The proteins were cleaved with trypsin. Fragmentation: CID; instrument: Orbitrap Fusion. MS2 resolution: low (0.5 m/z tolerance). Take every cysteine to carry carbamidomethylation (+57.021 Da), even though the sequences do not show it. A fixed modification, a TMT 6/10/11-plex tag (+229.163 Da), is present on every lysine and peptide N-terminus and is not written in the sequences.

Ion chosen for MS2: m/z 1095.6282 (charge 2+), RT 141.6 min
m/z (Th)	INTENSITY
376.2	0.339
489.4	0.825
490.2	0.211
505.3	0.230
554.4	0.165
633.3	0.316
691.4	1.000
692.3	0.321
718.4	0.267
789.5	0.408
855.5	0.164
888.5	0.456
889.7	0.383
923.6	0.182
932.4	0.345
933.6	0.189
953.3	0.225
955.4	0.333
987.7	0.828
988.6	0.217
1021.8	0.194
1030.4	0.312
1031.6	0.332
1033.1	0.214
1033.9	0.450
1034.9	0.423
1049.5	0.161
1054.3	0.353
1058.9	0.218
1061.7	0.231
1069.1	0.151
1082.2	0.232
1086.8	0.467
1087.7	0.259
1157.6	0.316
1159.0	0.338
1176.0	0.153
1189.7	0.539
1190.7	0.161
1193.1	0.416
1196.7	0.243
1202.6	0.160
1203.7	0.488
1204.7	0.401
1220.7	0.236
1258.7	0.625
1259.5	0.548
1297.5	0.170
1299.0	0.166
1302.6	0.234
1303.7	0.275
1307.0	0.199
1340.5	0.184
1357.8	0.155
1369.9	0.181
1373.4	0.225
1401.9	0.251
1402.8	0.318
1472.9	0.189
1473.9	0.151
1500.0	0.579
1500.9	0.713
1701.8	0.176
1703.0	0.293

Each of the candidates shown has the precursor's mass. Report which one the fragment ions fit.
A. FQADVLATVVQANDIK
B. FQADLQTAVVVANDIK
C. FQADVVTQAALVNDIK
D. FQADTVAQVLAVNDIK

Which one? B, FQADLQTAVVVANDIK.

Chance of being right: 99%
Marked peaks: 376.2 (y1 +K), 489.4 (y2 +I), 718.4 (y4 +ND), 789.5 (y5 +A), 888.5 (y6 +V), 987.7 (y7 +V), 1157.6 (y9 +AV), 1258.7 (y10 +T), 1500.0 (y12 +LQ), 505.3 (b2 +FQ), 691.4 (b4 +AD), 932.4 (b6 +LQ), 1203.7 (b9 +TAV), 1302.6 (b10 +V), 1401.9 (b11 +V), 1472.9 (b12 +A), 1701.8 (b14 +ND), 1369.9 (y11-NH3), 490.2 (y2 M+1), 692.3 (b4 M+1), 933.6 (b6 M+1), 988.6 (y7 M+1), 1204.7 (b9 M+1), 1259.5 (y10 M+1), 1473.9 (b12 M+1)